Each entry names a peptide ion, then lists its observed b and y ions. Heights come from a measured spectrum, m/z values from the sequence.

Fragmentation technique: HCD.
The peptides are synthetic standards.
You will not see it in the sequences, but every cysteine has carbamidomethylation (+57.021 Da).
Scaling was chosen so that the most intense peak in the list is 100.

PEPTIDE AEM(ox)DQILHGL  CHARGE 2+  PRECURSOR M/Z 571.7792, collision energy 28
{132.102, 6} y1
{189.123, 8} y2
{201.087, 67} b2
{326.182, 76} y3
{348.122, 19} b3
{439.266, 57} y4
{463.149, 12} b4
{471.739, 76} y8^2
{477.721, 7} b8^2
{506.232, 4} b9^2
{536.261, 15} y9^2
{552.350, 49} y5
{591.208, 12} b5
{680.409, 25} y6
{704.292, 12} b6
{795.436, 81} y7
{817.376, 7} b7
{942.471, 100} y8
{954.435, 2} b8
{1071.514, 4} y9

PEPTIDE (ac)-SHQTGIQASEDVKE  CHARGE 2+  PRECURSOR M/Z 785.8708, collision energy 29
{148.060, 2} y1
{267.109, 58} b2
{276.155, 100} y2
{375.224, 43} y3
{395.167, 77} b3
{397.693, 6} b7^2
{433.212, 7} b8^2
{490.251, 17} y4
{496.215, 37} b4
{553.237, 29} b5
{598.763, 3} b11^2
{619.293, 10} y5
{666.321, 46} b6
{706.325, 18} y6
{712.344, 9} b13^2
{721.350, 38} y13^2
{777.362, 60} y7
{794.379, 36} b7
{865.416, 31} b8
{905.421, 17} y8
{952.448, 11} b9
{1018.505, 5} y9
{1075.527, 35} y10
{1081.491, 8} b10
{1176.574, 57} y11
{1196.518, 61} b11
{1295.586, 38} b12
{1304.633, 17} y12

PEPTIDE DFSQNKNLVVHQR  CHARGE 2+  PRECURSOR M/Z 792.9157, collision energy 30
{175.119, 23} y1
{263.103, 28} b2
{303.178, 32} y2
{350.135, 11} b3
{440.236, 83} y3
{497.301, 9} y8^2
{539.305, 77} y4
{554.323, 18} y9^2
{592.236, 11} b5
{618.352, 15} y10^2
{638.373, 48} y5
{661.868, 62} y11^2
{720.331, 9} b6
{735.402, 68} y12^2
{751.457, 42} y6
{834.374, 13} b7
{865.500, 100} y7
{947.458, 13} b8
{993.595, 44} y8
{1046.526, 13} b9
{1107.638, 44} y9
{1145.595, 13} b10
{1235.697, 9} y10
{1282.654, 12} b11
{1322.729, 8} y11

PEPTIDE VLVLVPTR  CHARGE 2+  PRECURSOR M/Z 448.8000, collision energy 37
{175.119, 23} y1
{213.160, 100} b2
{276.167, 2} y2
{312.228, 14} b3
{373.219, 55} y3
{425.312, 1} b4
{472.288, 43} y4
{585.372, 74} y5
{684.440, 78} y6
{797.524, 8} y7

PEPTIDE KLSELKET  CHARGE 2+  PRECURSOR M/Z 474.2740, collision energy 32
{120.066, 45} y1
{242.186, 95} b2
{249.108, 20} y2
{377.203, 75} y3
{414.745, 70} b7^2
{458.261, 45} b4
{490.287, 40} y4
{571.345, 80} b5
{619.330, 15} y5
{699.440, 70} b6
{706.362, 100} y6
{819.446, 75} y7
{828.483, 10} b7

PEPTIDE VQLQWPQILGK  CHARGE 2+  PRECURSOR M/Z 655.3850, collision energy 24
{147.113, 2} y1
{204.134, 23} y2
{228.134, 100} b2
{317.218, 17} y3
{341.218, 26} b3
{430.302, 4} y4
{469.277, 17} b4
{485.279, 2} y8^2
{541.821, 8} y9^2
{558.361, 3} y5
{605.851, 10} y10^2
{655.356, 5} b5
{655.414, 73} y6
{752.409, 1} b6
{841.493, 64} y7
{969.552, 34} y8
{993.552, 6} b8
{1082.636, 85} y9
{1106.636, 7} b9

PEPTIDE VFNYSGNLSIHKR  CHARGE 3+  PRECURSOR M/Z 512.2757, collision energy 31
{175.119, 11} y1
{247.144, 23} b2
{303.214, 6} y2
{361.187, 6} b3
{377.240, 1} y6^2
{434.262, 2} y7^2
{440.273, 17} y3
{462.772, 18} y8^2
{506.288, 51} y9^2
{553.357, 9} y4
{587.820, 49} y10^2
{640.389, 28} y5
{644.841, 100} y11^2
{718.376, 48} y12^2
{753.473, 9} y6
{867.516, 4} y7
{924.537, 23} y8
{1011.569, 39} y9
{1174.633, 2} y10

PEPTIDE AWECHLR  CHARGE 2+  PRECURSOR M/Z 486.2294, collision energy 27
{175.119, 10} y1
{258.124, 36} b2
{288.203, 7} y2
{293.150, 2} y4^2
{357.671, 10} y5^2
{387.166, 4} b3
{425.262, 8} y3
{450.711, 34} y6^2
{585.293, 34} y4
{684.256, 2} b5
{714.335, 100} y5
{797.340, 2} b6
{900.414, 3} y6

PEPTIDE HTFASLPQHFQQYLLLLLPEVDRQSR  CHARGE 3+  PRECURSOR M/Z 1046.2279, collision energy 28
{239.114, 33} b2
{457.219, 8} b4
{546.311, 8} y4
{657.336, 25} b6
{1019.549, 8} b17^2
{1240.674, 100} y20^2
{1297.216, 17} y21^2
{1340.732, 17} y22^2
{1376.251, 8} y23^2
{1449.785, 25} y24^2